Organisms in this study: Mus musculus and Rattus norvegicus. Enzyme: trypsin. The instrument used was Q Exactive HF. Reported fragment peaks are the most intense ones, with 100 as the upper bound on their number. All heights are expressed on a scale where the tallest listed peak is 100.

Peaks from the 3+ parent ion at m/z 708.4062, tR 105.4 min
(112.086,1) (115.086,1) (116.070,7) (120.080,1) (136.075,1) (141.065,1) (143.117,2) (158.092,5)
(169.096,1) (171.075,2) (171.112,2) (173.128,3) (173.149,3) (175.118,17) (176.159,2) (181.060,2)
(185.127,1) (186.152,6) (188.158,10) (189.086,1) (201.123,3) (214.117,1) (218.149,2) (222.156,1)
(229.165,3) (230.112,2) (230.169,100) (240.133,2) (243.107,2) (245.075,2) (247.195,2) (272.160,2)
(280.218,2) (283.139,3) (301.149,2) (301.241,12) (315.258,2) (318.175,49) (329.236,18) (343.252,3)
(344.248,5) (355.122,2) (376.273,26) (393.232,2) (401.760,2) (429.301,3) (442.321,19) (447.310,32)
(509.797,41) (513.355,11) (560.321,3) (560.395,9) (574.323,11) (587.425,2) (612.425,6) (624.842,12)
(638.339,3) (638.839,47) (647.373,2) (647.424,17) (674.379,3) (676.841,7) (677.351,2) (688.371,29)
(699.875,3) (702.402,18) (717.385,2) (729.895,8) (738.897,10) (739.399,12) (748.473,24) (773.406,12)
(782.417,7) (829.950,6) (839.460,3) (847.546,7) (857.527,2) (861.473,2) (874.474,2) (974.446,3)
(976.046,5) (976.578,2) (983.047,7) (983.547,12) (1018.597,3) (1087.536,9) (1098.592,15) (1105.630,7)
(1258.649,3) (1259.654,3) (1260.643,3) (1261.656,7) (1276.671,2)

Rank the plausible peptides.
(+229.16)-K(+229.16)QSTDEEVTSLAK(+229.16)
Assignment confidence: 99%

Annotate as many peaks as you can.
171.08 = int ST-H2O; 173.13 = int VT-CO; 185.13 = int LA; 189.09 = int ST; 201.12 = int VT; 230.17 = whole tag; 245.08 = int DE; 272.16 = int SLA; 376.27 = y(1); 401.76 = b(3)++; 429.30 = y(2)-H2O; 447.31 = y(2); 509.80 = b(5)++; 560.40 = y(3); 574.32 = b(6)++; 587.43 = b(1); 638.84 = b(7)++; 647.42 = y(4); 688.37 = b(8)++; 702.40 = parent-H2O+++; 729.90 = b(9)-H2O++; 738.90 = b(9)++; 739.40 = b(9)++ isotope; 748.47 = y(5); 773.41 = b(10)-H2O++; 782.42 = b(10)++; 829.95 = b(11)-H2O++; 847.55 = y(6); 874.47 = b(12)++; 976.58 = y(7); 1018.60 = b(5); 1105.63 = y(8); 1258.65 = b(7)-H2O; 1259.65 = b(7)-NH3; 1276.67 = b(7)

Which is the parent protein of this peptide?
Transcription elongation factor A protein 1 (Tcea1, P10711, Mus musculus), residues 55 to 67 (not unique: other genes encoding it, 1).

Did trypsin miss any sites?
Missed cleavages: 1; C-terminal to K1.